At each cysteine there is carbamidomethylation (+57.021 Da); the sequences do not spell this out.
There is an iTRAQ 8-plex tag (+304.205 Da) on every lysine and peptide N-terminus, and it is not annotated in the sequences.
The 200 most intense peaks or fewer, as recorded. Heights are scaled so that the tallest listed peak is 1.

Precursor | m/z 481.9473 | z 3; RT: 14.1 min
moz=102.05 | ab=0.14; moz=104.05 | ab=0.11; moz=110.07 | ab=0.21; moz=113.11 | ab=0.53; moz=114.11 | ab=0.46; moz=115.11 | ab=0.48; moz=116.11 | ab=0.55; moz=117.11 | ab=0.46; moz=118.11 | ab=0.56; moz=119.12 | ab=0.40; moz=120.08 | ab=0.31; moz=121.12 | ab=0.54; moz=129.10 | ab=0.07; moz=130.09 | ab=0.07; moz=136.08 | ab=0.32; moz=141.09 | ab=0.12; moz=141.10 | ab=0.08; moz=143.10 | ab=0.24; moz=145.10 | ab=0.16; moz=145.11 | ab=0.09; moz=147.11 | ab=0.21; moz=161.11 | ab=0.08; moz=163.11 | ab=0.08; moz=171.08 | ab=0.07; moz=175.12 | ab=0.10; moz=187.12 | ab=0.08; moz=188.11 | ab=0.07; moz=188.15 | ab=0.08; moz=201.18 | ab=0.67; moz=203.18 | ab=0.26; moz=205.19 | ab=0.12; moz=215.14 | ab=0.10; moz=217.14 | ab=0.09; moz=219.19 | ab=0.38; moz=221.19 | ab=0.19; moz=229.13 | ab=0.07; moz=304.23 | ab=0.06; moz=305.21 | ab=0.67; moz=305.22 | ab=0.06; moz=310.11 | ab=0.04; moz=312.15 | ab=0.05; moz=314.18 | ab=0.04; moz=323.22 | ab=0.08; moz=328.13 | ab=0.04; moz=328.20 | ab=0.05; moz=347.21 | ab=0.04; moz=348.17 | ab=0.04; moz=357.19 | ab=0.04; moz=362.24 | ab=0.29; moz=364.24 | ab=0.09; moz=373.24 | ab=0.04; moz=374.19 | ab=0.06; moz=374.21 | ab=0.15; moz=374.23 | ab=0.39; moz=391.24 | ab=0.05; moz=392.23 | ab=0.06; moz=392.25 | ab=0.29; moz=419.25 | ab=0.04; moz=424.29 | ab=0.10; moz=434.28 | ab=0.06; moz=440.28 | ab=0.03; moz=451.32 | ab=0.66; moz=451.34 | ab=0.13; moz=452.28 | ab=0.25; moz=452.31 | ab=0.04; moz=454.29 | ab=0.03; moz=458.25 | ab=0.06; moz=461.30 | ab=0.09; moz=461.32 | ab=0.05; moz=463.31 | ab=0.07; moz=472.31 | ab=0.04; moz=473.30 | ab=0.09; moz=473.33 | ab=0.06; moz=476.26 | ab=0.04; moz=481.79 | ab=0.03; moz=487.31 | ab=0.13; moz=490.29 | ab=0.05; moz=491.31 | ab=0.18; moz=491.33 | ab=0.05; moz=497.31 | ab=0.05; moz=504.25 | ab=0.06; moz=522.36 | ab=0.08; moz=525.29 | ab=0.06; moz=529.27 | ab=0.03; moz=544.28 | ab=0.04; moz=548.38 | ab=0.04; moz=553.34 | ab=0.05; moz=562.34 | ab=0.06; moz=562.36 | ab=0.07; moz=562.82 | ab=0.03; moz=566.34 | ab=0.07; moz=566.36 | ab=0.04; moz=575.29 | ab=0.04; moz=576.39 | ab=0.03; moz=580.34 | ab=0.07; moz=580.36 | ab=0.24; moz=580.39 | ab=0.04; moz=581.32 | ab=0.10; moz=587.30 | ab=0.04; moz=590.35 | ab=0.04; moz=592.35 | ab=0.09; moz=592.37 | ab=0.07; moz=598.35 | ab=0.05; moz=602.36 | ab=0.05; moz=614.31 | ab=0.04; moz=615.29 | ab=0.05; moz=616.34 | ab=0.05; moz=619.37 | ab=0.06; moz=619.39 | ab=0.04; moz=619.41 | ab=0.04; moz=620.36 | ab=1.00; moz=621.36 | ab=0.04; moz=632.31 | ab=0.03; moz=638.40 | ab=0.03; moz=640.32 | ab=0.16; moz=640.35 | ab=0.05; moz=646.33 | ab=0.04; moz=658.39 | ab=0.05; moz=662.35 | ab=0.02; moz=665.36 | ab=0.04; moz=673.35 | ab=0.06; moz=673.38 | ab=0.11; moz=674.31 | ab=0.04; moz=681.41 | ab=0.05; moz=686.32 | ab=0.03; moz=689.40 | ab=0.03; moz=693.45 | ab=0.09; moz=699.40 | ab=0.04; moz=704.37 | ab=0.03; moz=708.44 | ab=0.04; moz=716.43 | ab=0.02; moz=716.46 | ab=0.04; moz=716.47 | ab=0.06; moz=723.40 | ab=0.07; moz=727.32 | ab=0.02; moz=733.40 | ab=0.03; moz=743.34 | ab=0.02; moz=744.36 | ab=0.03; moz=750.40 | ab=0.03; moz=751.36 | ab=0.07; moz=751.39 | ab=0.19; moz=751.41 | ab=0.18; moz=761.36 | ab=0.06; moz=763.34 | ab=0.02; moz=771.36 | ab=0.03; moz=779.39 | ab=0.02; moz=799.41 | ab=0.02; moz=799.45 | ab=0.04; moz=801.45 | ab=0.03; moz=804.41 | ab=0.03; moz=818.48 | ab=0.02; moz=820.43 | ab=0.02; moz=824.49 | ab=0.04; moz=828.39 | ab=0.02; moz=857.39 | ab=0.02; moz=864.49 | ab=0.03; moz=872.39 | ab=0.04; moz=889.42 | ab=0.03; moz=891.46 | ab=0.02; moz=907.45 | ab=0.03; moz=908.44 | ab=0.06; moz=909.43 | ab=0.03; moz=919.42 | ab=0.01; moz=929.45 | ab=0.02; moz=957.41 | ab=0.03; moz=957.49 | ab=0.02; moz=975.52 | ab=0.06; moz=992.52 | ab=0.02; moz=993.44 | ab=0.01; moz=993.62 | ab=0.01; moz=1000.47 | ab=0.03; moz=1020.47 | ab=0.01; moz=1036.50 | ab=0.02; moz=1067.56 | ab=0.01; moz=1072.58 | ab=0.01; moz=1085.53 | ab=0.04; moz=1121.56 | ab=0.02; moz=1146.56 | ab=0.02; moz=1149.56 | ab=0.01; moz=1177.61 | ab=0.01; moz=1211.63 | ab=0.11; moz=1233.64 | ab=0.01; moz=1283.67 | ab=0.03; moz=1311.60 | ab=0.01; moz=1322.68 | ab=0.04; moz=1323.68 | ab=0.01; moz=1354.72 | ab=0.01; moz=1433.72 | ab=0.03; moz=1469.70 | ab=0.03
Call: SVEMLEK (99%)
Mass error: -4.4 ppm
Backbone bonds with an ion: 6 of 6
Precursor neutral mass: 1442.820 Da
Ion assignments:
102.05	imm E
104.05	imm M
113.11	tag reporter
114.11	tag reporter
115.11	tag reporter
116.11	tag reporter
117.11	tag reporter
118.11	tag reporter
119.12	tag reporter
121.12	tag reporter
364.24	a1
392.25	b1
451.32	y1
473.30	b2-H2O
491.31	b2
562.36	y2-H2O
580.36	y2
592.37	a3
620.36	b3
621.36	b3 M+1
693.45	y3
733.40	b4-H2O
751.41	b4
824.49	y4
864.49	b5
975.52	b6-H2O

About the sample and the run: In terms of species, the sample is from Arachis hypogaea. iTRAQ-labelled peptides pooled, fractionated by high-pH (pH 9.8) reversed-phase HPLC on a Prominence system, fractions analysed on a TripleTOF 5600. Sample details: run type: fraction series; material: shell; extract: high-pH reversed-phase peptide fraction; itraq channels: mixed treatment conditions. Proteins were proteolysed with trypsin. Recorded on TripleTOF 5600.